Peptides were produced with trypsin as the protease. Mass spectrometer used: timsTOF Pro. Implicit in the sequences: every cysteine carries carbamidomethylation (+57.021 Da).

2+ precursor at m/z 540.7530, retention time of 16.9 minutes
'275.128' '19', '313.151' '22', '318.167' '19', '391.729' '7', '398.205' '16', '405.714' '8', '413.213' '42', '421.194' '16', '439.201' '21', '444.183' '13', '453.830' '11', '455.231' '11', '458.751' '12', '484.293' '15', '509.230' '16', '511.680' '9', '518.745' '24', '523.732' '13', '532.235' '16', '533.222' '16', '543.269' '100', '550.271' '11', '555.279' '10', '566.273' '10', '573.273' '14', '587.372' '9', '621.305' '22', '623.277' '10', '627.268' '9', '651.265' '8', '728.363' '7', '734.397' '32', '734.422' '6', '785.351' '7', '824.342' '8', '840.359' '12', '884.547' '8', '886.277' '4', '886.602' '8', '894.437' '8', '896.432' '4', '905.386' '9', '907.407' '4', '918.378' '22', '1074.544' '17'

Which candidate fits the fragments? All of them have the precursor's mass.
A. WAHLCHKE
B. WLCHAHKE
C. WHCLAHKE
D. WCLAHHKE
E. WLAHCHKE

Answer D: WCLAHHKE.

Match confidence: 99%
Matched peaks: y3 413.213, y7-NH3 2+ 439.201, precursor-NH3 2+ 532.235, y4 550.271, y5 621.305, y6 734.397, y7 894.437